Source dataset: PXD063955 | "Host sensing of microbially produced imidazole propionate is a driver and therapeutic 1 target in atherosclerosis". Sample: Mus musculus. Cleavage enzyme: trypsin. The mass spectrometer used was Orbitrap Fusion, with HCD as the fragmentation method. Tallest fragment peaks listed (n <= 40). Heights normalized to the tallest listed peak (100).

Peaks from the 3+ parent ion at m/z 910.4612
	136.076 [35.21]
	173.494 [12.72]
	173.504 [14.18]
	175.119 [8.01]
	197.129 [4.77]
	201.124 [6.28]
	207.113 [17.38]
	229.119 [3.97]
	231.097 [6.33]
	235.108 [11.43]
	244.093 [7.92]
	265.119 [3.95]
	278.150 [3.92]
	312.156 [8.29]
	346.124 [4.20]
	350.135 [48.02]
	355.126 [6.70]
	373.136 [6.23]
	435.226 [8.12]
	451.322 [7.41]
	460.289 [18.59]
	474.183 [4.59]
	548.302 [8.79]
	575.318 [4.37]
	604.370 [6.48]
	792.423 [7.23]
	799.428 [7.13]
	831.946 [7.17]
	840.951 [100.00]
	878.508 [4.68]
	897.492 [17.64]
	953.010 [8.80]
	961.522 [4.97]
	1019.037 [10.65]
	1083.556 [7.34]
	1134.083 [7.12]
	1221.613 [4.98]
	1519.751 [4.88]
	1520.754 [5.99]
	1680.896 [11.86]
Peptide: YADLTEDQLPSC[Carbamidomethyl]ESLK[TMTpro]DTIAR
Match confidence: 99%
Elemental formula: C110[13C]7H190N28[15N]2O42S
Monoisotopic mass: 2728.3550 Da
Explained intensity: 79%
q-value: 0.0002
From protein: Phosphoglycerate mutase 1 (Pgam1, Q9DBJ1)
Organism: Mus musculus
Precursor neutral mass: 2728.362 Da
Assigned peaks:
840.951	y(12)^2
350.135	b(3)
136.076	Imm-Y
460.289	y(4)
897.492	y(13)^2
207.113	a(2)
1680.896	y(12)
235.108	b(2)
1019.037	y(15)^2
953.010	y(14)-NH3^2
175.119	y(1)
244.093	int DQ
1083.556	y(16)^2
792.423	y(11)^2
831.946	y(12)-H2O^2
1134.083	y(17)^2
355.126	int EDQ-H2O
604.370	y(8)^2
231.097	int TE
201.124	int SL
373.136	int EDQ
961.522	y(14)^2
474.183	int TEDQ
575.318	y(5)
346.124	int TED
229.119	int DL